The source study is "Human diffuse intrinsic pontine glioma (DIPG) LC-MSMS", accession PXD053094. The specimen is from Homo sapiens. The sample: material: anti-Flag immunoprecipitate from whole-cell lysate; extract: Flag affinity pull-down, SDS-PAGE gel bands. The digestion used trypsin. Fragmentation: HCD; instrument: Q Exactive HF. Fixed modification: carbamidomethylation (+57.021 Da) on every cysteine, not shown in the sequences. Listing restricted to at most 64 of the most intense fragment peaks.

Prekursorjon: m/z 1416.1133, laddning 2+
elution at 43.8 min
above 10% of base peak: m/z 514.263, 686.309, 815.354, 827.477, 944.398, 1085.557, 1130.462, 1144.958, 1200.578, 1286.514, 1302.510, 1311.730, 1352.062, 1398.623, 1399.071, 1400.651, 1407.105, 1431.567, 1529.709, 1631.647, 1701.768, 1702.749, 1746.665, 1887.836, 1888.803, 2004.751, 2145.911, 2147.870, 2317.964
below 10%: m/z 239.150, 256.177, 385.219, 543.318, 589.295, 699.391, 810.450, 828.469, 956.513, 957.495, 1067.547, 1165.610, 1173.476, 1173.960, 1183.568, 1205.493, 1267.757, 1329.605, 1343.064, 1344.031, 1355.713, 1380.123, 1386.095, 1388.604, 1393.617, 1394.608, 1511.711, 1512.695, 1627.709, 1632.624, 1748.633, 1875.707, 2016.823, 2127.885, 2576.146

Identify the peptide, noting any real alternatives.
VREEGDEEGEGDEAEDEEQRGPELK [very strong, 99%]

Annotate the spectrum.
b2-NH3 = 239.150 | b2 = 256.177 | b3 = 385.219 | b4 = 514.263 | y5 = 543.318 | b6 = 686.309 | y7-NH3 = 810.450 | b7 = 815.354 | y7 = 827.477 | b8 = 944.398 | y8 = 956.513 | y9-H2O = 1067.547 | y9 = 1085.557 | b10 = 1130.462 | b20++ = 1144.958 | b21++ = 1173.476 | y10-NH3 = 1183.568 | y10 = 1200.578 | b23++ = 1286.514 | b12 = 1302.510 | b24++ = 1343.064 | y12 = 1400.651 | parent-H2O++ = 1407.105 | b13 = 1431.567 | y13-H2O = 1511.711 | y13-NH3 = 1512.695 | y13 = 1529.709 | y14-NH3 = 1627.709 | b15 = 1631.647 | y15 = 1701.768 | b16 = 1746.665 | b17 = 1875.707 | y17 = 1887.836 | b18 = 2004.751 | y19-H2O = 2127.885 | y19 = 2145.911 | y21 = 2317.964

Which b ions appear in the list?
b2, b3, b4, b6, b7, b8, b10, b12, b13, b15, b16, b17, b18, b20, b21, b23 and b24.

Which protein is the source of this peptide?
Transcription elongation factor SPT6 (SUPT6H, Q7KZ85), residues 492 to 516.

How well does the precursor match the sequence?
theoretical_mz=1416.1079; error=+3.8 ppm.